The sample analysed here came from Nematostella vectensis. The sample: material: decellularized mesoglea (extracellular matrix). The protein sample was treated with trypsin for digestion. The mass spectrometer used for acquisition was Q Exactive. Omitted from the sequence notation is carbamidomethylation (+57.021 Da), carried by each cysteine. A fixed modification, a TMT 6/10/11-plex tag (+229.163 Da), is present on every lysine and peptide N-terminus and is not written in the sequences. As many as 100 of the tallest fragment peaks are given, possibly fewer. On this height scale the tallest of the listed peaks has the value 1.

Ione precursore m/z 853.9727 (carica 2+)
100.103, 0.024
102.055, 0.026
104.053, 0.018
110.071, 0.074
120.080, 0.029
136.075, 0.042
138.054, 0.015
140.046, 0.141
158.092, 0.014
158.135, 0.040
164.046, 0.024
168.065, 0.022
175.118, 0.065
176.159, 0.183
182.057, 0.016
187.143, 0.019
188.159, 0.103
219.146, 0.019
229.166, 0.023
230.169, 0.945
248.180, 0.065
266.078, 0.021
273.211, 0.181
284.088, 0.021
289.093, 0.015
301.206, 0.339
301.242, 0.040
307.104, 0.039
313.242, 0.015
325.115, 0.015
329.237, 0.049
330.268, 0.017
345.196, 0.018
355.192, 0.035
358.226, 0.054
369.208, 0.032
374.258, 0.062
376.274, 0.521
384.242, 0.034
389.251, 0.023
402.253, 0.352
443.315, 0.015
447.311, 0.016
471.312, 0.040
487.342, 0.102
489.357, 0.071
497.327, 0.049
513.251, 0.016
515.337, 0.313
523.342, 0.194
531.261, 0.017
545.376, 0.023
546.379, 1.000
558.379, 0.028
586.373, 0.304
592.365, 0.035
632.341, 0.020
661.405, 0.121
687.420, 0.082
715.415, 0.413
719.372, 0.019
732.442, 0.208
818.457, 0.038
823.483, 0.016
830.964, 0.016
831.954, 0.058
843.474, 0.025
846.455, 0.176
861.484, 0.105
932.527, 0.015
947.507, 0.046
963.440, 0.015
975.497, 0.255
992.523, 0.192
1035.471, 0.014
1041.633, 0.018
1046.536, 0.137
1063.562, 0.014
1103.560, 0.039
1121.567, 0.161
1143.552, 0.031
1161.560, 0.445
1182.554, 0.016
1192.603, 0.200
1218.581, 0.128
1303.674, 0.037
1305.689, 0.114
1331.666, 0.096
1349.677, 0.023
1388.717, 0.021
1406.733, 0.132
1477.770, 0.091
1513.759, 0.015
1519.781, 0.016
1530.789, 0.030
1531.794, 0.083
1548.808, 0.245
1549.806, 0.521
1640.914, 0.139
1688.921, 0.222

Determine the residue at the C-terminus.
Residue: lysine (K).

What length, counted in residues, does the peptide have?
Residue count: 12.

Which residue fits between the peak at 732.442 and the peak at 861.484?
A residue mass of 129.043, that of glutamate (E), matches the observed gap of 129.042.

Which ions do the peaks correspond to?
* 376.274 = y1 +K
* 489.357 = y2 +L
* 546.379 = y3 +G
* 661.405 = y4 +D
* 732.442 = y5 +A
* 861.484 = y6 +E
* 992.523 = y7 +M
* 1121.567 = y8 +E
* 1192.603 = y9 +A
* 1305.689 = y10 +L
* 1406.733 = y11 +T
* 301.206 = b1 +A
* 402.253 = b2 +T
* 515.337 = b3 +L
* 586.373 = b4 +A
* 715.415 = b5 +E
* 846.455 = b6 +M
* 975.497 = b7 +E
* 1046.536 = b8 +A
* 1161.560 = b9 +D
* 1218.581 = b10 +G
* 1331.666 = b11 +L
* 843.474 = y6-18
* 1103.560 = y8-18
* 1388.717 = y11-18
* 384.242 = b2-18
* 497.327 = b3-18
* 1143.552 = b9-18
* 273.211 = a1
* 374.258 = a2
* 487.342 = a3
* 558.379 = a4
* 687.420 = a5
* 818.457 = a6
* 947.507 = a7
* 1303.674 = a11
* 102.055 = imm. E
* 104.053 = imm. M
* 230.169 = cleaved tag

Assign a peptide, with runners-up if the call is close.
ATLAEMEADGLK
Estimated confidence: secure
Next best: none

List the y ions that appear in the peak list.
y1, y2, y3, y4, y5, y6, y7, y8, y9, y10 and y11.

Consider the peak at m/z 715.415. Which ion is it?
m/z 715.415 is identified as b5, representing the first 5 residues (ATLAE), charge 1+.